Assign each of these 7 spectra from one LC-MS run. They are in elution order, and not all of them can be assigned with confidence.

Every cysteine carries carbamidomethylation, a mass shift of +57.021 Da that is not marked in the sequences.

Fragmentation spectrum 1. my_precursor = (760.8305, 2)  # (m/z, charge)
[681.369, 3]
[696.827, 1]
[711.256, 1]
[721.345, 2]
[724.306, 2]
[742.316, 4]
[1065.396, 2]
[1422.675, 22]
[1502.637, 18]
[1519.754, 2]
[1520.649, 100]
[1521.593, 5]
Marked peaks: y6 = 681.369, b9 = 1065.396, b7-H3PO4 = 742.316, parent = 1520.649
Top hit: ERDGQSS[+79.9663]PQPSPR
Confidence in the match: 0.45
Other possibilities: ERDGQS[+79.9663]SPQPSPR (confidence 0.15)
Too few site-determining ions to place the modification firmly.

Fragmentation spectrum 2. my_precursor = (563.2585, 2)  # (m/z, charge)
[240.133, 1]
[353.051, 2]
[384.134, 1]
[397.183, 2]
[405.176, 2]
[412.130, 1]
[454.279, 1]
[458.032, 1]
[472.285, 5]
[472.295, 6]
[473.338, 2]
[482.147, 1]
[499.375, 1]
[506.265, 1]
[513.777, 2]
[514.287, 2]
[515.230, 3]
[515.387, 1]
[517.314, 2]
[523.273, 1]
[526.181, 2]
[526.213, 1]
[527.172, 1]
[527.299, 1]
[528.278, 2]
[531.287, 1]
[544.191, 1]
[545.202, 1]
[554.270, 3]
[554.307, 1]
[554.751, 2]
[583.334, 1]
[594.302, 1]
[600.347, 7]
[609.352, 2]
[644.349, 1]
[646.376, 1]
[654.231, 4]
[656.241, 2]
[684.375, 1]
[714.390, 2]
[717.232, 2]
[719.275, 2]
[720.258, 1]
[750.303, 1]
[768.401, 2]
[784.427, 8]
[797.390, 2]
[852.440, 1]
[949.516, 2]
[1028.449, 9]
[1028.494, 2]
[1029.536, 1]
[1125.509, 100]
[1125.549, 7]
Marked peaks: y4 = 472.285, y5 +Q = 600.347, y6 +N = 714.390, y8 +Y[+79.9663]A = 1028.449, b3 +PY[+79.9663]A = 412.130, b5 +NQ = 654.231, y4-H2O = 454.279, y7-NH3 = 768.401, a3 = 384.134, parent-NH3++ = 554.751, parent = 1125.509
Top hit: PY[+79.9663]ANQPTVR
Confidence in the match: 0.99
Backbone bonds with an ion: 4 of 8; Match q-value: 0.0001; Stretches of unproven order: Y2-A3, P6-R9

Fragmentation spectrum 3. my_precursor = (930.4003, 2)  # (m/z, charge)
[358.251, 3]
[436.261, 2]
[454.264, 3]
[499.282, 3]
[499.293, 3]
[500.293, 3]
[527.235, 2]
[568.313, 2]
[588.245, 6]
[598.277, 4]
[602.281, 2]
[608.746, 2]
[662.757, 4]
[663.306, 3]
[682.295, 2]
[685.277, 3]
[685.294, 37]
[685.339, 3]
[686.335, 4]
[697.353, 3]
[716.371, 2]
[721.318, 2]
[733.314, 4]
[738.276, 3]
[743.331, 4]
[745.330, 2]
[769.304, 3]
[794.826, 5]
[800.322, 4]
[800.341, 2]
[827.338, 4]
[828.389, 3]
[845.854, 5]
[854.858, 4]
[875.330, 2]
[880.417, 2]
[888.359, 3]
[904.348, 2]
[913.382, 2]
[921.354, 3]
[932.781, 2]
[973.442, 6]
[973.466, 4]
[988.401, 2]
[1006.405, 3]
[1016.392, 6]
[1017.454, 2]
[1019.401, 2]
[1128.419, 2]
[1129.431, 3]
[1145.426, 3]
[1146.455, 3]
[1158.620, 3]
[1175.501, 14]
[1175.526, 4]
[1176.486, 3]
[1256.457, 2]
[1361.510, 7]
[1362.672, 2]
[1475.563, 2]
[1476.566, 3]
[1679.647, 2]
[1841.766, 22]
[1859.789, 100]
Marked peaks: y4 = 588.245, y5 +P = 685.294, y6 +D = 800.322, y8 +ES = 1016.392, y9 +E = 1145.426, y11 +SE = 1361.510, y12 +N = 1475.563, y12++ = 738.276, y13++ +L = 794.826, b5 = 499.282, b9 = 973.442, b11 +SD = 1175.501, y9-NH3 = 1128.419, y10-H2O = 1256.457, b6-H2O = 568.313, b7-H2O = 697.353, parent = 1859.789, y9-NH3 13C = 1129.431, y12 13C = 1476.566
Top hit: VATLNSEEESDPPTY[+79.9663]K
Confidence in the match: 0.95
Backbone bonds with an ion: 9 of 15; Stretches of unproven order: V1-T3, S6-E7, P13-K16

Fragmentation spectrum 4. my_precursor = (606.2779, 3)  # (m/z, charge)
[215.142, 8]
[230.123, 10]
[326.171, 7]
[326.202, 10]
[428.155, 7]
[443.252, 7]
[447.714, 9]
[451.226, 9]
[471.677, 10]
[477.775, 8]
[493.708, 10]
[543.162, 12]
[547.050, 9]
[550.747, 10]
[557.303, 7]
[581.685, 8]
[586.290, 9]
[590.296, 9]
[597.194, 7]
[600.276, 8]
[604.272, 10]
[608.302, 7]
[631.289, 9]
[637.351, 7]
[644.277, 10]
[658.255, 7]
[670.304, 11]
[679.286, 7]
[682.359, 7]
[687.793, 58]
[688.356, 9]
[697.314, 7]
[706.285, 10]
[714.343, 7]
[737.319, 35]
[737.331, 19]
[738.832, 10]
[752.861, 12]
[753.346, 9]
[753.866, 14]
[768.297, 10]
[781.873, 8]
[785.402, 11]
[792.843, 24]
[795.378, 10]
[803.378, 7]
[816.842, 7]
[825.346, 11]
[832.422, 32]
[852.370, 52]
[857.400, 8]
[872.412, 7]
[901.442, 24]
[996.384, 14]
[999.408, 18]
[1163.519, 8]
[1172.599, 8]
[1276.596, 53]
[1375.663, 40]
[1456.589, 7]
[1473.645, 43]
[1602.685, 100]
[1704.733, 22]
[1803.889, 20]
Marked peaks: y7 = 832.422, y8 +S[+79.9663] = 999.408, y10++ +CK = 644.277, y11++ +S = 687.793, y12 +V = 1473.645, y12++ = 737.331, y13 +E = 1602.685, y14++ +T = 852.370, b2 +IT = 215.142, b4 +EV = 443.252, y8-H3PO4 = 901.442, y8-H3PO4++ = 451.226, y11-H3PO4 = 1276.596, y11-NH3++ = 679.286, y12-H3PO4 = 1375.663, y13-H3PO4++ = 752.861, y13-H2O++ = 792.843, y14-H3PO4++ = 803.378, b3-H2O = 326.171, parent-H2O+++ = 600.276, int(SCKS[+79.9663]) = 543.162
Top hit: ITEVSCKS[+79.9663]PQPESFK
Confidence in the match: 0.98
Backbone bonds with an ion: 7 of 14; Stretches of unproven order: C6-K7, P9-K15

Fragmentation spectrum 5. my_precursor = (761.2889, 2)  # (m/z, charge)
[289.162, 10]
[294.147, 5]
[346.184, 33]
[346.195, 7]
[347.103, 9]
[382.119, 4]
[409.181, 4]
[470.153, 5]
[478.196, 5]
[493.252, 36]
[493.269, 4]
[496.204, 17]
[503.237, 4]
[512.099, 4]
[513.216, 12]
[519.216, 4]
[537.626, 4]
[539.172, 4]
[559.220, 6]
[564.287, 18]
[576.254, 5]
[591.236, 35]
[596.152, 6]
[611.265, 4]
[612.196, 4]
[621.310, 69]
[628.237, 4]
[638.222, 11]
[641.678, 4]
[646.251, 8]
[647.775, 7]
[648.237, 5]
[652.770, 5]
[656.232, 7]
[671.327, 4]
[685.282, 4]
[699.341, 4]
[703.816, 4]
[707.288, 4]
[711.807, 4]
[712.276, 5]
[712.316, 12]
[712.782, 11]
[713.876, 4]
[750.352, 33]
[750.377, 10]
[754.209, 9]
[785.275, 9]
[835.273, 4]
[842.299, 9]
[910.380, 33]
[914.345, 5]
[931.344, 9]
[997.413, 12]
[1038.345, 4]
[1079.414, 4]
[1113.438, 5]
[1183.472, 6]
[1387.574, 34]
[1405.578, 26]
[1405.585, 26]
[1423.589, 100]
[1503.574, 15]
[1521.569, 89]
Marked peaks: y3 +GGR = 289.162, y4 +G = 346.184, y5 +F = 493.252, y6 +A = 564.287, y7 +G = 621.310, y8 +E = 750.352, y9 +C = 910.380, y10 +S = 997.413, b5 = 612.196, y12-H3PO4++ = 591.236, y13-H3PO4++ = 647.775, b6-H2O = 754.209, b9-H3PO4 = 931.344, parent = 1521.569, int(CEG) = 347.103
Top hit: ELS[+79.9663]DSCEGAFGGGR
Confidence in the match: 0.98
Backbone bonds with an ion: 8 of 13; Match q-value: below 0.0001; Stretches of unproven order: E1-D4, G12-R14

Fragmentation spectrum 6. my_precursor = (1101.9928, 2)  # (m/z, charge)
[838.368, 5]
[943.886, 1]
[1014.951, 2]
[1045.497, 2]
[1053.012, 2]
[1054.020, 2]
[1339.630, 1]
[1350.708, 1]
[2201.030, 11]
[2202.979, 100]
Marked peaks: y13-H3PO4 = 1350.708, b8-H3PO4 = 838.368, parent-H3PO4++ = 1053.012, parent = 2202.979
Top hit: TPESQPDT[+79.9663]PPGTPLVSQDEK
Confidence in the match: 0.25
Other possibilities: TPESQPDTPPGT[+79.9663]PLVSQDEK (confidence 0.20); TPESQPDTPPGTPLVS[+79.9663]QDEK (confidence 0.10)
Too few site-determining ions to place the modification firmly.

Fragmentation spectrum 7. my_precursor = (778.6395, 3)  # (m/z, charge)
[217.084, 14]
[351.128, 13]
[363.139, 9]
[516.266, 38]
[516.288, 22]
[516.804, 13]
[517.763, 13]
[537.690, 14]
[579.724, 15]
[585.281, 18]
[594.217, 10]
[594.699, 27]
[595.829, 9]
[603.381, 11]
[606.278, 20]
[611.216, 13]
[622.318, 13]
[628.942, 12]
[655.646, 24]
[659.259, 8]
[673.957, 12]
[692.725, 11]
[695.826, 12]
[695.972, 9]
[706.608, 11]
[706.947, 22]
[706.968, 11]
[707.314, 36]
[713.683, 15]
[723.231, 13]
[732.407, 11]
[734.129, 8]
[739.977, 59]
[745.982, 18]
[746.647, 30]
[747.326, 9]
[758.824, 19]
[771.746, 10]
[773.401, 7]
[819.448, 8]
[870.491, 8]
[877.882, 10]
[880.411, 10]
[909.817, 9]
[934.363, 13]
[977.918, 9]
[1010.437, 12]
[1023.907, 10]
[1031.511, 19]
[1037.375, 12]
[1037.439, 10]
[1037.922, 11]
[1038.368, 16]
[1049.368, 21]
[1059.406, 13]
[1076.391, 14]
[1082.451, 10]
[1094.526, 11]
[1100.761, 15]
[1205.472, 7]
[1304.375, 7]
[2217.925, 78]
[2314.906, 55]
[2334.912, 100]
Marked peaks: y5 = 603.381, y6 +E = 732.407, y7 +S = 819.448, y9 +PD = 1031.511, y9++ = 516.266, y14++ = 758.824, y18++ = 1059.406, b2 +DT = 217.084, b9 = 1049.368, y18-H3PO4++ = 1010.437, parent-H3PO4+++ = 745.982
Top hit: DTY[+79.9663]SDRSGSSS[+79.9663]PDSEITELK
Confidence in the match: 0.35
Other possibilities: DTY[+79.9663]SDRSGSS[+79.9663]SPDSEITELK (confidence 0.15); DTYSDRS[+79.9663]GSSS[+79.9663]PDSEITELK (confidence 0.10); DTYS[+79.9663]DRSGSSS[+79.9663]PDSEITELK (confidence 0.05)
Too few site-determining ions to place the modification firmly.

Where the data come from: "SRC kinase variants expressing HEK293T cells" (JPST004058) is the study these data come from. Biological source: Homo sapiens. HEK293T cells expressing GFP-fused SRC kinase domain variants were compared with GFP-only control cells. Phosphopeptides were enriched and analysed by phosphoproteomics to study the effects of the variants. Protein digestion was performed with trypsin.